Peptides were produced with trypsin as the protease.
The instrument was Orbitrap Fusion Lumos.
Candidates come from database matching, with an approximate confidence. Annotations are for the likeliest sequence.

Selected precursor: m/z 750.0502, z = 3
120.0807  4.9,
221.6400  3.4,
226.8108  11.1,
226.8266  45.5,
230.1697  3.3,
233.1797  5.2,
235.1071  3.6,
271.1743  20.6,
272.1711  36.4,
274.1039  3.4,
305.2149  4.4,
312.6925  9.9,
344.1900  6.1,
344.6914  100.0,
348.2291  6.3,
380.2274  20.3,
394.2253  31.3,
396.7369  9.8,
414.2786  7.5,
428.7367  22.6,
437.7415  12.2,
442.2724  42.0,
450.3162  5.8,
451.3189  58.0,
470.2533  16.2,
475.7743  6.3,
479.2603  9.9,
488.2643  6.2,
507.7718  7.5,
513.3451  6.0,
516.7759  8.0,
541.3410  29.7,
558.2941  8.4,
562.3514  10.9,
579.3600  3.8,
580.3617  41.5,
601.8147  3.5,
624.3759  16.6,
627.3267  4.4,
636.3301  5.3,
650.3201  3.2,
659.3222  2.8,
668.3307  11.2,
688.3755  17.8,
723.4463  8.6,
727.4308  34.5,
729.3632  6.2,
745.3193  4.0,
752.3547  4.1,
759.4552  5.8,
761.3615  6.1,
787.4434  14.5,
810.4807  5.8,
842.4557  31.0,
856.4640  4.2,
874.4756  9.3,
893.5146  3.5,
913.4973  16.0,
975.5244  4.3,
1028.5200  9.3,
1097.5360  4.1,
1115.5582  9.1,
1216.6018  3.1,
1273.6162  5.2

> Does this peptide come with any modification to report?
Yes. Mods: a TMTpro tag on the N-terminus, oxidation on M3 and a TMTpro tag on K15.

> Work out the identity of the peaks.
451.32 → y1
580.36 → y2
727.43 → y3
842.46 → y4
913.50 → y5
1028.52 → y6
1115.56 → y7
1216.60 → y8
1273.62 → y9
442.27 → b1
221.64 → b1^2
541.34 → b2
271.17 → b2^2
688.38 → b3
344.69 → b3^2
787.44 → b4
394.23 → b4^2
874.48 → b5
437.74 → b5^2
975.52 → b6
488.26 → b6^2
516.78 → b7^2
668.33 → b10^2
761.36 → b12^2
562.35 → y2-H2O
1097.54 → y7-H2O
624.38 → b3-CH4SO
723.45 → b4-CH4SO
810.48 → b5-CH4SO
856.46 → b5-H2O
428.74 → b5-H2O^2
479.26 → b6-H2O^2
507.77 → b7-H2O^2
558.29 → b8-H2O^2
601.81 → b9-H2O^2
659.32 → b10-H2O^2
752.35 → b12-H2O^2
414.28 → a1
513.35 → a2
274.10 → SDA internal
120.08 → Imm-F
305.21 → intact tag

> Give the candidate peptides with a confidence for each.
1) (tmtpro)-HVM(ox)VSTGTSDADFEK(tmtpro) [99%]

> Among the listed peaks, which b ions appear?
b1, b2, b3, b4, b5, b6, b7, b10 and b12.